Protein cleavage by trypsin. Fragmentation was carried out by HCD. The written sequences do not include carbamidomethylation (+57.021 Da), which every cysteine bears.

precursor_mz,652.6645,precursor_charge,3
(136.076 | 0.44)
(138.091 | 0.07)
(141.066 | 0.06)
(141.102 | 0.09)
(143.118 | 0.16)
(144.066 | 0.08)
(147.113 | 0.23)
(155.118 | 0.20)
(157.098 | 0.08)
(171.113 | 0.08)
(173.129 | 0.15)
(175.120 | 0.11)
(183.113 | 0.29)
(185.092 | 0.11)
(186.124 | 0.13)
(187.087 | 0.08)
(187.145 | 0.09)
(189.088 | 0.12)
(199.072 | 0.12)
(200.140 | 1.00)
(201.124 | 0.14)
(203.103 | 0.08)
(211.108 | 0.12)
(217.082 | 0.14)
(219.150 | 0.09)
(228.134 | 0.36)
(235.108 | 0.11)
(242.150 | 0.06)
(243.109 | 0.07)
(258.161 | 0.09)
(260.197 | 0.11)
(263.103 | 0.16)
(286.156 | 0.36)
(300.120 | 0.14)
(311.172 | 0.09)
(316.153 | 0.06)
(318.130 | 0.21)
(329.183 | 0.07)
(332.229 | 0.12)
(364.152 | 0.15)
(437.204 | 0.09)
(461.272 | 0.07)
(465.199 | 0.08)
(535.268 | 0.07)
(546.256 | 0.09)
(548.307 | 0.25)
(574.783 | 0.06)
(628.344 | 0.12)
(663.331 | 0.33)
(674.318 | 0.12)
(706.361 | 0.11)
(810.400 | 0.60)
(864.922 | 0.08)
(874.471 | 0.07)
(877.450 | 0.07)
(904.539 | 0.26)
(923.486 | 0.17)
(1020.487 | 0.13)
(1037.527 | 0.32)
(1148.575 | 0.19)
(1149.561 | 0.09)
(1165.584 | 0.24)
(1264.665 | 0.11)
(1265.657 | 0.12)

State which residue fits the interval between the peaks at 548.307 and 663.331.
Gap of 115.024 observed, consistent with residue mass 115.027 for aspartate (D).

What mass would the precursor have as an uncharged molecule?
1954.972 Da. Working: subtract the proton mass 1.00728 from the m/z, then multiply by 3.

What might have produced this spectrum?
NLTTDFVQNLFDSEGKK
Match confidence: secure, 99%

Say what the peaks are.
y1 147.113, y3 332.229, y4 461.272, y5 548.307, y6 663.331, y7 810.400, y8 923.486, y9 1037.527, y10 1165.584, y11 1264.665, y12++ 706.361, y15++ 864.922, b2 228.134, b3 329.183, y10-NH3++ 574.783, b2-NH3 211.108, b3-H2O 311.172, b6-H2O 674.318, a2 200.140, internal TT-H2O 185.092, internal GK 186.124, internal TD-CO 189.088, internal TD-H2O 199.072, internal TT 203.103, internal TD 217.082, internal DF-CO 235.108, internal QN 243.109, internal DF 263.103, internal TTD-H2O 300.120, internal TTD 318.130, internal TDF 364.152, internal TTDF 465.199

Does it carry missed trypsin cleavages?
1, located after K16.

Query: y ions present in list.
y1, y3, y4, y5, y6, y7, y8, y9, y10, y11, y12 and y15.